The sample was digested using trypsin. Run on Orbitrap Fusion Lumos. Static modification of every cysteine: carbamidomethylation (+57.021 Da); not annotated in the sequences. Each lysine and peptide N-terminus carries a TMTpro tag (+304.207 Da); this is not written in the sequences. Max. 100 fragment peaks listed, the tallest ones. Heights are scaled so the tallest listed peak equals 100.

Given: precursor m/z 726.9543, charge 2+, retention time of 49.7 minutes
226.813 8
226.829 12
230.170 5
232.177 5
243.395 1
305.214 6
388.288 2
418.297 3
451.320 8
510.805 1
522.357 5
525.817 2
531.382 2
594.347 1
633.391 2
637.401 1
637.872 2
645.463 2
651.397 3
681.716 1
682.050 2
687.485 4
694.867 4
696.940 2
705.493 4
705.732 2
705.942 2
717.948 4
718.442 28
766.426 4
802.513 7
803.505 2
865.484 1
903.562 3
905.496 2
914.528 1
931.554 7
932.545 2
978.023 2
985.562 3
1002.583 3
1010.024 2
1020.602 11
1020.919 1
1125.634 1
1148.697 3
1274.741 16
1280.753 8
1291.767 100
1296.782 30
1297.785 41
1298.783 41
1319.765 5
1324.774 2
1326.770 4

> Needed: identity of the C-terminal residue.
Lysine, symbol K.

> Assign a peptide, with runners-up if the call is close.
LLRDEAK
Estimated probability: 0.99

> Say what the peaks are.
y(1): 451.320
y(2): 522.357
y(3): 651.397
y(4): 766.426
b(1): 418.297
b(2): 531.382
b(3): 687.485
b(4): 802.513
b(5): 931.554
b(6): 1002.583
y(3)-H2O: 633.391
y(5)-NH3: 905.496
b(5)-NH3: 914.528
b(6)-NH3: 985.562
a(5): 903.562
precursor-H2O^2: 717.948
precursor-NH3^2: 718.442
intact tag: 305.214

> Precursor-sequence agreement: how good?
Calculated m/z: 726.9551; error: -1.1 ppm.

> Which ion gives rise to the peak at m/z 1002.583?
That peak, m/z 1002.583, is b(6): the first 6 residues (LLRDEA), charge 1+.

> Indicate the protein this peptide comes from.
Electron transfer flavoprotein subunit beta (etfB, Q6MRQ2), residues 249 to 255.